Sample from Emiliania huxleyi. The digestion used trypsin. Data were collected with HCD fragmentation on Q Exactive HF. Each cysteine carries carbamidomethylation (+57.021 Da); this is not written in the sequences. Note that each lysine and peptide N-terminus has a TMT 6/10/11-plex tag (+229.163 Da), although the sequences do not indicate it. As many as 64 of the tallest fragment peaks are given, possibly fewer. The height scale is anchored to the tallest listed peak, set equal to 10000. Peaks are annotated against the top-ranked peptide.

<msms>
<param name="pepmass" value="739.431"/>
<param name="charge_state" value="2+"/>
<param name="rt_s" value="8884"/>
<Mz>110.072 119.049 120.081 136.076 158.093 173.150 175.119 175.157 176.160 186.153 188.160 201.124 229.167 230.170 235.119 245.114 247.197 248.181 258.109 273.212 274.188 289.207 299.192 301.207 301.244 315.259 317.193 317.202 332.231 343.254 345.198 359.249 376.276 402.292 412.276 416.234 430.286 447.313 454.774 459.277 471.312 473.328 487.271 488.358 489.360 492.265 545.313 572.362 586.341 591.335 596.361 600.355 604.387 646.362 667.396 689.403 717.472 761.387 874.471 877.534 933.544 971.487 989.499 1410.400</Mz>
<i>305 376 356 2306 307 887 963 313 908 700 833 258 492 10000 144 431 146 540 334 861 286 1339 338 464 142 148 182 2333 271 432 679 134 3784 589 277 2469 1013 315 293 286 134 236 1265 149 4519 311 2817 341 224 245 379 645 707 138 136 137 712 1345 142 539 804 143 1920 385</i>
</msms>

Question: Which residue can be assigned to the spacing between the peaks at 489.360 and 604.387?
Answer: Subtraction gives 115.027, which matches the residue mass of aspartate (D) (115.027).

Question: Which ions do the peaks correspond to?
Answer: y1 (376.276), y2 (489.360), y3 (604.387), y4 (717.472), y6 (933.544), b1 (317.202), b2 (430.286), b3 (545.313), b4 (646.362), b5 (761.387), b6 (874.471), b7 (989.499), y1-NH3 (359.249), b2-H2O (412.276), b7-H2O (971.487), a1 (289.207), a2 (402.292), whole tag (230.170)

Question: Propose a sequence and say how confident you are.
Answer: SLDTDLDLK (confidence 99%)

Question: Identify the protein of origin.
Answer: V-type proton ATPase subunit (EHUX00137_LOCUS5099, A0A7S3W2B1), residues 251 to 259 (not unique: other genes encoding it, 2).

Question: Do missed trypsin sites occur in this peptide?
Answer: None present.

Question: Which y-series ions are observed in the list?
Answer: y1, y2, y3, y4 and y6.